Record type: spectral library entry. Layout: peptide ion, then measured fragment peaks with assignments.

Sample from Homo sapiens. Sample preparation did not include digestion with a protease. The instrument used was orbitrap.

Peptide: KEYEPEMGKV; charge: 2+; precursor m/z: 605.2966
- 84.0812,"53" K-NH3 immonium
- 101.1079,"6" a1
- 102.0558,"3" E immonium
- 104.0536,"3" M immonium
- 110.0719,"4"
- 129.1028,"100"
- 136.0760,"26" Y immonium
- 186.1243,"26"
- 213.1236,"4"
- 227.1030,"8"
- 240.1352,"15" b2-H2O
- 241.1178,"4" b2-NH3
- 246.1823,"9" y2
- 258.1443,"6" b2
- 265.1192,"11"
- 293.1138,"5"
- 303.2034,"9" y3
- 317.1644,"8" internal MGK
- 358.1430,"7" internal PEM
- 415.1658,"5" internal PEMG
- 421.2073,"4" b3
- 434.2450,"11" y4
- 532.2421,"5" b4-H2O
- 533.2261,"4" b4-NH3
- 543.2599,"17" internal PEMGK
- 550.2514,"12" b4
- 561.2693,"3"
- 660.3398,"40" y6
- 771.3726,"3" y7-H2O
- 776.3459,"15" b6
- 853.3502,"4"
- 907.3864,"13" b7
- 917.3375,"6"
- 952.4457,"24" y8
- 964.4117,"19" b8
- 1046.3807,"4"
- 1081.4955,"19" y9
- 1110.5149,"17"
- 1192.5629,"16"
- 1209.5894,"82" precursor
Estimated confidence: near certain, 99%